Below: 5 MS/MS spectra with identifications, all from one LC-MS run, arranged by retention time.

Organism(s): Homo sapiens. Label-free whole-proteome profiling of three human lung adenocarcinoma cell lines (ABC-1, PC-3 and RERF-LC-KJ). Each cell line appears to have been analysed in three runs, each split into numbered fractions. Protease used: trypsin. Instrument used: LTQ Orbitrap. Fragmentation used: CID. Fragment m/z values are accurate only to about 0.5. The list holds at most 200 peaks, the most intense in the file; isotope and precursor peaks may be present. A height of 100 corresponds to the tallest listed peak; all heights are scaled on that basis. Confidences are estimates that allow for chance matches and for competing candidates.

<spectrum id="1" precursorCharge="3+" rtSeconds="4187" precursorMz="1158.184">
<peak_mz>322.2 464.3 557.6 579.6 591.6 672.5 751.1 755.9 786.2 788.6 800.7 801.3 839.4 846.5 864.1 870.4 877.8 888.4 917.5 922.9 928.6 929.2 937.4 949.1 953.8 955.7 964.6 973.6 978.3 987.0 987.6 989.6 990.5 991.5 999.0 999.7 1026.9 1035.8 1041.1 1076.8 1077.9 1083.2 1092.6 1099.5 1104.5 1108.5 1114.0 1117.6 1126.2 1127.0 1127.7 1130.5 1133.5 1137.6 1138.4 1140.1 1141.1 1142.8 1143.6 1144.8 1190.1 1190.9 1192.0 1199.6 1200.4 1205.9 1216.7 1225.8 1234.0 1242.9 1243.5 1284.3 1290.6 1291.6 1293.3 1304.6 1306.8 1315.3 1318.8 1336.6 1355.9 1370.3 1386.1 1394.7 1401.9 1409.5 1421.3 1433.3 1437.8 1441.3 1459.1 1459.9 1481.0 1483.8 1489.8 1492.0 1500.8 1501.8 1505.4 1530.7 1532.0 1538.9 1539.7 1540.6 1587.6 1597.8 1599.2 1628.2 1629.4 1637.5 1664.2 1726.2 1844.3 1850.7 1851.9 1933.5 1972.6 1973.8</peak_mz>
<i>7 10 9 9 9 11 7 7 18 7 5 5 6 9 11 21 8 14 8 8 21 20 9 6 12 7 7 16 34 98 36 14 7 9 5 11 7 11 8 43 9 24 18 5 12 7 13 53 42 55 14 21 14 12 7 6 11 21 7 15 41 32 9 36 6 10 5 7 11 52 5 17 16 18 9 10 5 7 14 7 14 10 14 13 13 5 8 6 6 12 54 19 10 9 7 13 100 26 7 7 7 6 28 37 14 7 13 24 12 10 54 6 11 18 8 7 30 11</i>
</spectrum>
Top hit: FC[+71.0371]AGGSYVGEDC[+71.0371]PQWMVPITISTSEDPNQAK
P(correct): 0.90
Labelled peaks: 322.2: b2 | 557.6: y5 | 579.6: b11^2+ | 672.5: y6 | 751.1: y14^2+ | 800.7: y15^2+ | 870.4: y8-H2O | 888.4: y8 | 928.6: b16-H2O^2+ | 937.4: b16^2+ | 978.3: b17-H2O^2+ | 987.0: b17^2+ | 989.6: y9 | 990.5: y9 13C | 1035.8: b18^2+ | 1076.8: y10 | 1077.9: y10 13C | 1083.2: b19-H2O^2+ | 1142.8: b20^2+ | 1190.1: b21-H2O^2+ or y11 | 1234.0: b22-H2O^2+ | 1242.9: b22^2+ | 1284.3: b23-H2O^2+ | 1290.6: y12 | 1293.3: b23^2+ | 1336.6: b24^2+ | 1459.1: b26^2+ | 1483.8: y26^2+ or y14-NH3 | 1500.8: y14 | 1501.8: y14 13C | 1532.0: y28-H2O^2+ | 1538.9: b14-H2O | 1539.7: b14-NH3 | 1540.6: y28^2+ | 1664.2: b30^2+

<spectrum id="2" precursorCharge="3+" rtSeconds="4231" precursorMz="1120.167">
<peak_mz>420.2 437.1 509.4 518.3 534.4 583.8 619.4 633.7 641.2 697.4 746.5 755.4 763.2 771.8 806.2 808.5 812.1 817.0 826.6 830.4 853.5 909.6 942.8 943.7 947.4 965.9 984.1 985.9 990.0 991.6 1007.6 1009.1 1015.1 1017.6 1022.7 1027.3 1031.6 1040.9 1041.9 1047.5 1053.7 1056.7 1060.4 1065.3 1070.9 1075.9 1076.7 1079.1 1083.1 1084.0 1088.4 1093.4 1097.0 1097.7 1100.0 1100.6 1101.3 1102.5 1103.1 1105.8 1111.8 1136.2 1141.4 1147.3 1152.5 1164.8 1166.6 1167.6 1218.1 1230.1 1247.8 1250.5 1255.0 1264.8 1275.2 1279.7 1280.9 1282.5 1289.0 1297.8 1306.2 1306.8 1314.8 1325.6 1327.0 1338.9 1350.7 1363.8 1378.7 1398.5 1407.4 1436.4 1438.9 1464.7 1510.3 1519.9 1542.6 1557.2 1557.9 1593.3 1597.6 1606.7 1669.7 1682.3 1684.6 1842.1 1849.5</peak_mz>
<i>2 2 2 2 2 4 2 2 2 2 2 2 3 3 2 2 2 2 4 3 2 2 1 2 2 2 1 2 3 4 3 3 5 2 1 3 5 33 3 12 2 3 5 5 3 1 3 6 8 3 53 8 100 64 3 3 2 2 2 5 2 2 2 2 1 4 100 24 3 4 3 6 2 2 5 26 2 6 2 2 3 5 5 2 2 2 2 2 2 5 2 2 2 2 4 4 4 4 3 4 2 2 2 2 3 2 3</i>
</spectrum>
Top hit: GM[+15.9949]QELGVHPDQETYTDYVIPC[+71.0371]FDSVNSAR
P(correct): 0.90
Labelled peaks: 583.8: y10^2+ | 909.6: b16^2+ | 947.4: b9-H2O | 1040.9: b18^2+ | 1088.4: b19-H2O^2+ or b19-NH3^2+ | 1097.0: b19^2+ | 1166.6: y10 | 1167.6: y10 13C | 1279.7: y11 | 1280.9: y11 13C | 1314.8: y22^2+ | 1378.7: y12 | 1407.4: b24^2+ | 1557.2: b27^2+

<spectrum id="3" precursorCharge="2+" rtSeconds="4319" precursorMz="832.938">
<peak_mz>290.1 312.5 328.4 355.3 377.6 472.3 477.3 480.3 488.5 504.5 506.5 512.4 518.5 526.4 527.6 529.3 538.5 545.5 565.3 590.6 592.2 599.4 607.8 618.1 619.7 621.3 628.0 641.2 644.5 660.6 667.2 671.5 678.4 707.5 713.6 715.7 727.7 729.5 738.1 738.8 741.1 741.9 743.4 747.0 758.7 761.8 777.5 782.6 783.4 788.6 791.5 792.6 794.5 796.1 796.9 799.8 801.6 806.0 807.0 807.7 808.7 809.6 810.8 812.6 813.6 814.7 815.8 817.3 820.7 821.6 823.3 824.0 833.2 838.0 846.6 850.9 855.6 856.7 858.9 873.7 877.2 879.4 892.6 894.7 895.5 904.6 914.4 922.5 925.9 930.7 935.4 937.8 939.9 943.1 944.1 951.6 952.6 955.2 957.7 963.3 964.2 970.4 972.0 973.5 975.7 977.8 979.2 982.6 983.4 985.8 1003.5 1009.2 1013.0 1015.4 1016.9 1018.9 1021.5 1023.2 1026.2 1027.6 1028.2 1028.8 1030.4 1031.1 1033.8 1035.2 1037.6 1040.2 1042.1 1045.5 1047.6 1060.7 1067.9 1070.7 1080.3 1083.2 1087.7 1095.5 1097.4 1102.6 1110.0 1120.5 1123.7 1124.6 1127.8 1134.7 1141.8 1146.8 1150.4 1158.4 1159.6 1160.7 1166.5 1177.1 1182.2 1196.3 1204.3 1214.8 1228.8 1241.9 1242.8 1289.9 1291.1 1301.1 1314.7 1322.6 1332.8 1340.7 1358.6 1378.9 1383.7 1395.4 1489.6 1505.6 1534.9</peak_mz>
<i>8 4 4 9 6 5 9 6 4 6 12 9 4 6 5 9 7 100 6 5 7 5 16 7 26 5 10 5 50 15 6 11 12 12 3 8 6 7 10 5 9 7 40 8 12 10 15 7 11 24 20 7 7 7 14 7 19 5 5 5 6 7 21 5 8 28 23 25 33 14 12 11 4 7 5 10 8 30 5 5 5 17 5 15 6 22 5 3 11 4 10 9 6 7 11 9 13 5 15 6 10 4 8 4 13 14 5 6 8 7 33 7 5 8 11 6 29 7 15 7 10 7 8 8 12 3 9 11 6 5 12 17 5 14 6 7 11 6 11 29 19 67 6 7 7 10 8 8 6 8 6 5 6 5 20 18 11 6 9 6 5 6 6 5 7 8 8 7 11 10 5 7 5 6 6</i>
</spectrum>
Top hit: C[+71.0371]DFTGTLIVVPDVSK
P(correct): 0.90
Labelled peaks: 290.1: b2 | 545.5: y5 | 644.5: y6 | 678.4: b6-H2O | 743.4: y7 | 791.5: b7-H2O | 792.6: b7-H2O 13C | 809.6: b7 | 824.0: precursor-H2O^2+ | 856.7: y8 | 922.5: b8 | 951.6: y9-H2O | 952.6: y9-NH3 | 1003.5: b9-H2O | 1021.5: b9 | 1070.7: y10 | 1102.6: b10-H2O | 1120.5: b10 | 1127.8: y11 | 1228.8: y12 | 1314.7: b12-H2O | 1332.8: b12

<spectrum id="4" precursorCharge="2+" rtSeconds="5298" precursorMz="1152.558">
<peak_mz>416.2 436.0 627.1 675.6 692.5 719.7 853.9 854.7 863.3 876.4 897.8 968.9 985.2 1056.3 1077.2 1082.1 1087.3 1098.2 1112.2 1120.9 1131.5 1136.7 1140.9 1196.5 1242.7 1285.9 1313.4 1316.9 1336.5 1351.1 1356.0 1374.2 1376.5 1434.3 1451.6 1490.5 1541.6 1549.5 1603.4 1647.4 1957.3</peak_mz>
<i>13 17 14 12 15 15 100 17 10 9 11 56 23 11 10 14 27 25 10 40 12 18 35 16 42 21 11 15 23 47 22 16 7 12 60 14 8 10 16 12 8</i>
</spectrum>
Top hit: GEASEDLC[+71.0371]EM[+15.9949]ALDPELLLLR
P(correct): 0.90
Labelled peaks: 853.9: y7 | 876.4: b8 | 968.9: y8 | 1082.1: y9 | 1336.5: b12 | 1451.6: b13

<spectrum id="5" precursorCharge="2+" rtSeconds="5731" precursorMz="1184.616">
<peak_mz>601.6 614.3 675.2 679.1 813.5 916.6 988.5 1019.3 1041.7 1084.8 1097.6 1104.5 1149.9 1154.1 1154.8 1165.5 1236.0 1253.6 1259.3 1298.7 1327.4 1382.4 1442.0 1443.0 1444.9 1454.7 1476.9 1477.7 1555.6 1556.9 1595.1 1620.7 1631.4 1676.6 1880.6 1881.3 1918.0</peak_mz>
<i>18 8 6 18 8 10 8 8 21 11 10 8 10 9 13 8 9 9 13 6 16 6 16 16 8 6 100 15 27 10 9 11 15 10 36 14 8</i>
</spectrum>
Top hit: M(+15.99)VEEIGVELVVLDLPDLPEDK
P(correct): 0.90
Labelled peaks: 601.6: y5 | 675.2: b6 | 813.5: y7 | 988.5: y18-H2O^2+ or a9 | 1041.7: y9 | 1097.6: b10-H2O | 1154.8: y10 | 1253.6: y11 | 1595.1: y14 | 1881.3: b17